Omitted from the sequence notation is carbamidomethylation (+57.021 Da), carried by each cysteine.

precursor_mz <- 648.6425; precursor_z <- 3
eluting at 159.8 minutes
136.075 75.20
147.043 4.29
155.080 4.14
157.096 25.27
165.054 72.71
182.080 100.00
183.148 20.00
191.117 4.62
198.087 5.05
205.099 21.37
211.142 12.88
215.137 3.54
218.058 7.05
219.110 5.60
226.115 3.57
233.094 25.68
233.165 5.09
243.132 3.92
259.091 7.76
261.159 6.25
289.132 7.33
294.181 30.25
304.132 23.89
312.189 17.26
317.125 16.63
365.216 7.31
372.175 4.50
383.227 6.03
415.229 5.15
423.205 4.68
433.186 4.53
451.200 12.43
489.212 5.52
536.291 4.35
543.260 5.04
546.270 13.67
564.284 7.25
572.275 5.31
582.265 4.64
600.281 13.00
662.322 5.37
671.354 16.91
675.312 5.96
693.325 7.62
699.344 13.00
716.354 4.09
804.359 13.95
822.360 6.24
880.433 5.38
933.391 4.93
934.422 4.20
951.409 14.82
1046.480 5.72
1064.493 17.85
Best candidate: TMAFLEEELPITACGVY (prob. 99%)
PTMs: only the fixed ones
Chemical formula: C87H134N18O28S2
Matched intensity: 76%
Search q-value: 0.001
Observed mass: 1942.906 Da
Termini: one end was not made by the enzyme
Order taken from the database: T1-M2, P10-V16
Identified fragments: 136.075 [imm. Y], 157.096 [internal-GV], 182.080 [y1], 183.148 [internal-LP-28], 191.117 [internal-AF-28], 205.099 [a2], 211.142 [internal-LP], 215.137 [internal-IT], 218.058 [internal-CG], 219.110 [internal-AF], 233.094 [b2], 233.165 [internal-FL-28], 243.132 [internal-LE], 259.091 [internal-EE], 261.159 [internal-FL], 294.181 [internal-PIT-18], 304.132 [b3], 312.189 [internal-PIT], 317.125 [internal-CGV], 372.175 [internal-LEE], 383.227 [internal-PITA], 423.205 [a4], 433.186 [b4-18], 451.200 [b4], 536.291 [a5], 543.260 [internal-PITAC], 546.270 [b5-18], 564.284 [b5], 600.281 [internal-PITACG], 675.312 [b6-18], 693.325 [b6], 804.359 [b7-18], 822.360 [b7], 933.391 [b8-18], 951.409 [b8], 1046.480 [b9-18], 1064.493 [b9]

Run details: Proteolytic enzyme: trypsin. Analysis was carried out on Q Exactive Plus.